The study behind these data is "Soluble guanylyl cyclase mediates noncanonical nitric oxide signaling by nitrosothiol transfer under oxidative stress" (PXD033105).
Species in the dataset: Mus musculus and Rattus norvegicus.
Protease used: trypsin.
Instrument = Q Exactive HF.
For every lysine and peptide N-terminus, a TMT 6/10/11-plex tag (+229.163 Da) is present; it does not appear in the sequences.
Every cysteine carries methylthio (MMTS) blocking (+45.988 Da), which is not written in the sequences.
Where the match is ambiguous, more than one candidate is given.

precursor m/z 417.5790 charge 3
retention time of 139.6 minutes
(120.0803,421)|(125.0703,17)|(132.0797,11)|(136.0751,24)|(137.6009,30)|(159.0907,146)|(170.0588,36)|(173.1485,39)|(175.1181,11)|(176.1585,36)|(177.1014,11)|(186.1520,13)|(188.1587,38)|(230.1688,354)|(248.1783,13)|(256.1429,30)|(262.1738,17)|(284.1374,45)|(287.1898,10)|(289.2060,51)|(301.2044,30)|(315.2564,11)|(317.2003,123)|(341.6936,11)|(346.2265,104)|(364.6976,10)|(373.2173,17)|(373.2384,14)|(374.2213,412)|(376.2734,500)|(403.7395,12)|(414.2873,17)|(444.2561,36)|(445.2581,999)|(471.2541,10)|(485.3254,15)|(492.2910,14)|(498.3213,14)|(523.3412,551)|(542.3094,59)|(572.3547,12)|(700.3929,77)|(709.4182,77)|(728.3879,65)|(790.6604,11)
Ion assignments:
120.0803 → imm F
159.0907 → imm W
230.1688 → cleaved tag
256.1429 → int(PW-CO)
262.1738 → y2 2+
284.1374 → int(PW)
289.2060 → a1
317.2003 → b1
346.2265 → a2
374.2213 → b2
376.2734 → y1
403.7395 → y4 2+
445.2581 → b3
523.3412 → y2
542.3094 → b4
700.3929 → a5
709.4182 → y3
728.3879 → b5
First choice: SGAPWFK
ID confidence: very high
PTMs: only the fixed ones; Elemental formula: C55[13C]8H93N11[15N]2O13; Theoretical neutral mass: 1249.7225 Da; Precursor error: -5.8 ppm; Intensity explained: 89%; Order taken from the database: none